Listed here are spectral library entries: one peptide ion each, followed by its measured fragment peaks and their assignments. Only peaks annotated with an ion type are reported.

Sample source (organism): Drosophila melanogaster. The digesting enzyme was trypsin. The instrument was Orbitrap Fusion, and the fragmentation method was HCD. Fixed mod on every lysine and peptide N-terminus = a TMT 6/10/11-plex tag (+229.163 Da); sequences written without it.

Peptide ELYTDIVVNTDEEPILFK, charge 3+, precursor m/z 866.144
120.081,2 (imm. F)
136.076,3 (imm. Y)
183.149,19 (PI-CO internal)
198.087,2 (NT-H2O internal)
199.071,4 (TD-H2O internal)
211.144,13 (PI internal)
214.118,5 (VN internal)
216.098,8 (NT internal)
217.082,7 (TD internal)
230.170,26 (tag ion)
241.082,3 (EE-H2O internal)
245.077,4 (DE internal)
259.092,4 (EE internal)
313.114,3 (NTD-H2O internal)
324.228,4 (PIL internal)
331.124,3 (NTD internal)
331.217,3 (a1)
346.124,3 (TDE internal)
359.212,11 (b1)
374.119,4 (DEE internal)
376.275,41 (y1)
444.301,3 (a2)
460.167,3 (NTDE internal)
472.296,14 (b2)
523.343,49 (y2)
607.365,2 (a3)
635.359,14 (b3)
636.427,41 (y3)
736.407,7 (b4)
749.512,8 (y4)
833.423,2 (b5-H2O)
846.564,48 (y5)
851.434,100 (b5)
936.522,3 (a6)
957.597,2 (y6-H2O)
964.518,49 (b6)
975.607,5 (y6)
1035.590,3 (a7)
1063.586,34 (b7)
1104.648,3 (y7)
1105.652,3 (y7 M+1)
1162.653,9 (b8)
1163.657,11 (b8 M+1)
1219.680,3 (y8)
1276.695,2 (b9)
1277.702,3 (b9 M+1)
1320.725,2 (y9)
Reliability: confident

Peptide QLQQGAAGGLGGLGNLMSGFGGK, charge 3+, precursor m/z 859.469
120.081,8 (imm. F)
171.113,7 (GL internal)
228.134,15 (NL internal)
230.170,97 (tag ion)
285.156,24 (LGN internal)
342.177,6 (GLGN internal)
358.229,26 (b1)
376.276,48 (y1)
433.297,27 (y2)
471.313,23 (b2)
490.319,88 (y3)
599.371,38 (b3)
637.387,31 (y4)
694.409,62 (y5)
727.430,30 (b4)
781.441,100 (y6)
784.452,31 (b5)
827.496,13 (a6)
855.489,56 (b6)
912.482,60 (y7)
926.526,47 (b7)
983.547,24 (b8)
1025.565,12 (y8)
1040.569,57 (b9)
1125.658,9 (a10)
1153.653,23 (b10)
1196.629,14 (y10)
1210.675,13 (b11)
1267.696,21 (b12)
Reliability: confident

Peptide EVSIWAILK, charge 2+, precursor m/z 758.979
159.092,9 (imm. W)
183.113,5 (SI-H2O internal)
201.123,5 (SI internal)
230.170,100 (tag ion)
331.218,25 (a1)
359.212,77 (b1)
371.207,5 (IWA internal)
376.275,89 (y1)
387.202,4 (SIW internal)
430.286,20 (y5^2)
458.240,7 (SIWA internal)
458.281,45 (b2)
489.359,63 (y2)
517.318,8 (a3)
527.302,15 (b3-H2O)
545.313,75 (b3)
602.443,39 (y3)
630.402,22 (a4)
640.386,16 (b4-H2O)
658.397,64 (b4)
673.480,46 (y4)
749.974,9 (prec-H2O^2)
816.482,11 (a5)
844.476,42 (b5)
859.560,53 (y5)
915.513,70 (b6)
972.645,11 (y6)
1028.597,35 (b7)
1059.675,22 (y7)
1141.680,12 (b8)
1158.744,15 (y8)
Reliability: confident

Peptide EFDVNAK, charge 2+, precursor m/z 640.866
120.081,2 (imm. F)
230.170,83 (tag ion)
263.102,2 (FD internal)
331.218,24 (a1)
359.213,41 (b1)
376.275,29 (y1)
447.313,23 (y2)
478.286,8 (a2)
506.281,13 (b2)
544.329,5 (y3-NH3)
561.356,29 (y3)
603.297,1 (b3-H2O)
621.308,100 (b3)
631.860,4 (prec-H2O^2)
632.354,6 (prec-NH3^2)
643.398,1 (y4-NH3)
660.424,41 (y4)
692.382,4 (a4)
720.377,20 (b4)
758.423,2 (y5-NH3)
775.451,13 (y5)
806.425,5 (a5)
834.420,29 (b5)
877.462,4 (a6)
905.456,14 (b6)
922.521,20 (y6)
Reliability: confident

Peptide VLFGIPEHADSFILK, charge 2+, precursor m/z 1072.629
209.103,3 (HA internal)
230.170,68 (tag ion)
301.243,27 (a1)
318.181,3 (LFG internal)
324.130,5 (HAD internal)
329.238,51 (b1)
364.161,6 (PEH internal)
376.275,41 (y1)
414.327,7 (a2)
435.197,4 (PEHA internal)
442.322,44 (b2)
489.359,27 (y2)
550.226,9 (PEHAD internal)
561.395,8 (a3)
580.337,2 (y8^2)
589.391,30 (b3)
602.444,14 (y3)
618.418,3 (a4)
637.257,4 (PEHADS internal)
646.412,100 (b4)
654.862,2 (b10^2)
689.372,4 (b11-H2O^2)
689.872,6 (b11-H2O^2 M+1)
693.385,4 (y10^2)
731.501,36 (y4-H2O)
749.513,7 (y4)
759.496,45 (b5)
836.544,25 (y5)
951.570,11 (y6)
985.593,8 (b7)
1022.609,12 (y7)
1122.649,4 (b8)
1159.666,9 (y8)
1308.715,3 (b10)
1385.761,26 (y10)
1386.763,31 (y10 M+1)
Reliability: confident

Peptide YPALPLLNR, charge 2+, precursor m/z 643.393
158.093,3 (y1-NH3)
169.097,7 (PA internal)
175.119,18 (y1)
183.149,5 (LP-CO internal)
211.144,10 (LP internal)
230.170,87 (tag ion)
272.135,8 (y2-NH3)
282.181,6 (PAL internal)
289.162,4 (y2)
324.228,6 (LPL internal)
365.238,41 (a1)
379.234,3 (PALP internal)
385.219,5 (y3-NH3)
393.233,50 (b1)
402.246,3 (y3)
438.271,4 (PLLN internal)
490.286,3 (b2)
492.318,5 (PALPL internal)
533.328,3 (a3)
561.323,19 (b3)
595.356,14 (y5-NH3)
605.402,3 (PALPLL internal)
612.383,20 (y5)
634.882,3 (prec-NH3^2)
646.412,8 (a4)
674.408,45 (b4)
708.440,2 (y6-NH3)
725.467,5 (y6)
796.504,5 (y7)
856.550,3 (a6)
876.531,7 (y8-NH3)
884.545,12 (b6)
893.557,100 (y8)
997.629,3 (b7)
Reliability: confident